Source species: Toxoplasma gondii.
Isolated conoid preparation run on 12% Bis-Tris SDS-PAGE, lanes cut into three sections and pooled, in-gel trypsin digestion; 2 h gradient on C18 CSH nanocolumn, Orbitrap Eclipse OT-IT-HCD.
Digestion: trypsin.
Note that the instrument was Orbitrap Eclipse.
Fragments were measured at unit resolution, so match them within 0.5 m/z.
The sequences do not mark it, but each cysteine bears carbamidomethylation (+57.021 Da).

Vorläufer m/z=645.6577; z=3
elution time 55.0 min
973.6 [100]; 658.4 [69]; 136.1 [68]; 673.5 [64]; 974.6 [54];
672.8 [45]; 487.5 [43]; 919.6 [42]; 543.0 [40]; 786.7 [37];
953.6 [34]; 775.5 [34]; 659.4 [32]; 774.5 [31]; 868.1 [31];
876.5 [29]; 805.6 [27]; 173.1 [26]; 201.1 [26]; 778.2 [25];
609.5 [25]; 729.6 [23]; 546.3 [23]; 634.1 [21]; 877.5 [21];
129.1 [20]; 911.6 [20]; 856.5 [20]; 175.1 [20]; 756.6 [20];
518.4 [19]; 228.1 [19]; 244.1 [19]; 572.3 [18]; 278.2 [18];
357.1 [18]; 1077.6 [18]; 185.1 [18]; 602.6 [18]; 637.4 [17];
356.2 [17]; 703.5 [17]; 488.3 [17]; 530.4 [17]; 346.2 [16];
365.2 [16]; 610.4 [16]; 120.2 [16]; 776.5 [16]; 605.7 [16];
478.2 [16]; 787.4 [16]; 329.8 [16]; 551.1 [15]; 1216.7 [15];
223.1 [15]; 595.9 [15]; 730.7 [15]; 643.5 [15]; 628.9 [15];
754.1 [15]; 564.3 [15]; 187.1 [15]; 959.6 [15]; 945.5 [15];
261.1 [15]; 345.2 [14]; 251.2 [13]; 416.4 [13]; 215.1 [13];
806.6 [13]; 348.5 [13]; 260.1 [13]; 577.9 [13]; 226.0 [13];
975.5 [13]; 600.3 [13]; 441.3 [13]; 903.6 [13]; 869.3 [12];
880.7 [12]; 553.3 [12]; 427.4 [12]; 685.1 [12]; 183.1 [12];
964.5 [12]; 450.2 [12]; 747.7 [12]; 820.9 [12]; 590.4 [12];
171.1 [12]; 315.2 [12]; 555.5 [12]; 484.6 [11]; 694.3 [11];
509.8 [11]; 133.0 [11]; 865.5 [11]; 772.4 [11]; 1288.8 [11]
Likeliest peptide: LSYNLGADQPAFPEKER (confidence 99%)
Formula: C86H131N23O28; Theoretical neutral mass: 1933.9534 Da; Error: -1.1 ppm; Explained intensity: 35%; Backbone bonds with an ion: 11 of 16; Observed mass: 1933.951 Da
Assignments:
* 120.2 = immonium F
* 136.1 = immonium Y
* 175.1 = y1
* 329.8 = y5(2+)
* 346.2 = b3-H2O
* 478.2 = b4
* 487.5 = y8(2+)
* 530.4 = b10(2+)
* 658.4 = y5
* 659.4 = y5 isotope
* 672.8 = y12(2+)
* 729.6 = y13(2+)
* 786.7 = y14(2+)
* 805.6 = y6
* 806.6 = y6 isotope
* 868.1 = y15(2+)
* 876.5 = y7
* 877.5 = y7 isotope
* 911.6 = y16(2+)
* 973.6 = y8
* 974.6 = y8 isotope
* 1216.7 = y10